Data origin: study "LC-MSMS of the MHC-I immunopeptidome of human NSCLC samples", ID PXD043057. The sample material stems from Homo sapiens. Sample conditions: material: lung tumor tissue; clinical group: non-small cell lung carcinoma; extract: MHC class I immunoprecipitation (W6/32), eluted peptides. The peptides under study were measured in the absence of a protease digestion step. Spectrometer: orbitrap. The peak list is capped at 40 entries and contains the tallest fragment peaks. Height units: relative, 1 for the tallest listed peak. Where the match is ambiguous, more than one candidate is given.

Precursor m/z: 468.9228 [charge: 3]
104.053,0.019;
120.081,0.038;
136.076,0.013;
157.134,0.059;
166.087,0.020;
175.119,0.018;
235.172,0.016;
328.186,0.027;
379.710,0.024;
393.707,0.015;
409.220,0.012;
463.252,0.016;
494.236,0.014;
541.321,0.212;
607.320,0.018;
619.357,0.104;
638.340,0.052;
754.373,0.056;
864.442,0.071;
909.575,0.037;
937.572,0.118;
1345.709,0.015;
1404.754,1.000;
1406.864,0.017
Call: RRLDNMPIFSR - almost certain, 99%
Modifications: none
Precursor error: +0.7 ppm
Bond coverage: 5 of 10
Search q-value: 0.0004
Protein match: Hemicentin-1 (HMCN1, Q96RW7)
Position in protein: 827-837
Organism: Homo sapiens
Order not shown by the fragments: R1-D4, P7-I8, F9-S10
Labelled peaks: 104.053 (imm M); 120.081 (imm F); 175.119 (y1); 328.186 (b5^2); 393.707 (b6^2); 409.220 (y3); 463.252 (prec-17^3); 541.321 (b4); 619.357 (y5); 638.340 (b5-17); 864.442 (y7); 1404.754 (prec)